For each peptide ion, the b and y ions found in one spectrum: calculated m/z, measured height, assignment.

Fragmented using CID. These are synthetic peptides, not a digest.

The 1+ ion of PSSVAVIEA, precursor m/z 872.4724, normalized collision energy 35
272.124 = 1 [b3]
371.193 = 6 [b4]
442.230 = 21 [b5]
502.287 = 4 [y5]
541.298 = 100 [b6]
601.356 = 2 [y6]
654.382 = 80 [b7]
688.388 = 1 [y7]
783.425 = 81 [b8]

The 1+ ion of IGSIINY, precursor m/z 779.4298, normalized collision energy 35
258.145 = 7 [b3]
296.124 = 9 [y2]
371.229 = 38 [b4]
409.208 = 24 [y3]
484.313 = 46 [b5]
522.292 = 4 [y4]
598.356 = 100 [b6]
609.324 = 4 [y5]
666.346 = 2 [y6]

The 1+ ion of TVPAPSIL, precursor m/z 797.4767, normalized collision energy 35
298.176 = 2 [b3]
369.213 = 1 [b4]
429.271 = 34 [y4]
466.266 = 7 [b5]
553.298 = 1 [b6]
597.361 = 100 [y6]
666.382 = 36 [b7]

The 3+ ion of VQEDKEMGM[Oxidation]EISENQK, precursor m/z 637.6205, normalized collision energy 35
228.134 = 8 [b2]
357.177 = 2 [b3]
389.214 = 3 [y3]
472.204 = 1 [b4]
497.729 = 3 [y8^2]
518.257 = 5 [y4]
526.240 = 3 [y9^2]
532.723 = 4 [b9^2]
597.244 = 20 [b10^2]
600.299 = 1 [b5]
605.289 = 41 [y5]
653.786 = 10 [b11^2]
697.302 = 3 [b12^2]
718.373 = 11 [y6]
720.329 = 4 [y12^2]
729.341 = 2 [b6]
777.842 = 13 [y13^2]
842.364 = 100 [y14^2]
847.416 = 7 [y7]
860.382 = 4 [b7]
882.874 = 3 [b15^2]
906.393 = 5 [y15^2]
917.403 = 2 [b8]
1051.472 = 2 [y9]
1193.481 = 2 [b10]

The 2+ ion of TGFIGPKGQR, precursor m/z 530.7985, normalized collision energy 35
175.119 = 3 [y1]
293.177 = 3 [y5^2]
303.178 = 2 [y2]
306.145 = 39 [b3]
321.688 = 8 [y6^2]
360.199 = 10 [y3]
378.230 = 32 [y7^2]
419.229 = 5 [b4]
451.764 = 32 [y8^2]
476.250 = 4 [b5]
480.275 = 10 [y9^2]
488.294 = 3 [y4]
585.347 = 36 [y5]
642.368 = 100 [y6]
701.398 = 2 [b7]
755.452 = 20 [y7]
758.420 = 1 [b8]
886.478 = 4 [b9]
902.521 = 2 [y8]

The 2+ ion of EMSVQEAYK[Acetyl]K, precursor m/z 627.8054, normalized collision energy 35
261.090 = 8 [b2]
317.218 = 34 [y2]
348.122 = 4 [b3]
404.714 = 5 [y6^2]
447.191 = 7 [b4]
454.248 = 7 [y7^2]
480.282 = 63 [y3]
497.764 = 32 [y8^2]
551.319 = 49 [y4]
554.753 = 4 [b9^2]
563.284 = 5 [y9^2]
575.249 = 9 [b5]
680.361 = 75 [y5]
704.292 = 10 [b6]
775.329 = 4 [b7]
808.420 = 100 [y6]
907.488 = 6 [y7]
938.392 = 4 [b8]
994.520 = 43 [y8]
1108.498 = 17 [b9]
1125.561 = 2 [y9]

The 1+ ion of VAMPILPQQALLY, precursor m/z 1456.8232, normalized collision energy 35
625.374 = 2 [b6]
832.456 = 50 [y7]
850.486 = 2 [b8]
945.540 = 21 [y8]
978.544 = 7 [b9]
1049.581 = 19 [b10]
1155.677 = 33 [y10]
1162.665 = 45 [b11]
1275.749 = 100 [b12]
1286.718 = 21 [y11]

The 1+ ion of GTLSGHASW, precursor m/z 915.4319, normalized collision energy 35
500.225 = 11 [y4]
553.273 = 37 [b6]
557.247 = 8 [y5]
624.310 = 100 [b7]
644.279 = 17 [y6]
711.342 = 71 [b8]
757.363 = 15 [y7]
858.410 = 1 [y8]

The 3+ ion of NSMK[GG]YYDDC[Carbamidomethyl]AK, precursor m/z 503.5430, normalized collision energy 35
202.082 = 13 [b2]
218.150 = 1 [y2]
247.107 = 1 [y4^2]
288.134 = 4 [b4^2]
304.621 = 9 [y5^2]
333.123 = 11 [b3]
369.666 = 10 [b5^2]
378.181 = 11 [y3]
386.153 = 50 [y6^2]
451.197 = 27 [b6^2]
467.684 = 30 [y7^2]
493.208 = 27 [y4]
566.224 = 2 [b8^2]
575.261 = 10 [b4]
588.753 = 34 [y8^2]
608.234 = 100 [y5]
646.240 = 6 [b9^2]
654.273 = 86 [y9^2]
681.758 = 3 [b10^2]
697.789 = 30 [y10^2]
738.324 = 15 [b5]
771.298 = 42 [y6]
901.387 = 2 [b6]
934.361 = 7 [y7]

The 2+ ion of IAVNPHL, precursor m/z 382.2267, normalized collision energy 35
132.102 = 2 [y1]
185.128 = 41 [b2]
269.161 = 6 [y2]
284.197 = 6 [b3]
290.166 = 6 [y5^2]
316.679 = 5 [b6^2]
325.685 = 4 [y6^2]
366.214 = 11 [y3]
398.240 = 3 [b4]
480.257 = 15 [y4]
579.325 = 100 [y5]
632.352 = 2 [b6]
650.362 = 22 [y6]

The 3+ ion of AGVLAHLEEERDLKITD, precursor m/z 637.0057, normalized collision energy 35
228.134 = 3 [b3]
235.092 = 6 [y2]
341.218 = 3 [b4]
348.177 = 3 [y3]
396.224 = 6 [b8^2]
412.255 = 4 [b5]
430.745 = 3 [y7^2]
460.745 = 1 [b9^2]
476.271 = 3 [y4]
495.267 = 23 [y8^2]
525.267 = 2 [b10^2]
549.314 = 16 [b6]
559.788 = 14 [y9^2]
589.356 = 12 [y5]
603.317 = 15 [b11^2]
624.309 = 13 [y10^2]
660.831 = 9 [b12^2]
662.398 = 6 [b7]
680.851 = 12 [y11^2]
704.383 = 6 [y6]
717.373 = 12 [b13^2]
749.381 = 100 [y12^2]
781.420 = 35 [b14^2]
784.899 = 31 [y13^2]
791.441 = 8 [b8]
837.962 = 25 [b15^2]
841.441 = 27 [y14^2]
860.484 = 4 [y7]
888.486 = 16 [b16^2]
890.976 = 4 [y15^2]
919.486 = 4 [y16^2]
920.484 = 10 [b9]
989.526 = 2 [y8]
1049.526 = 2 [b10]
1118.569 = 1 [y9]
1247.611 = 1 [y10]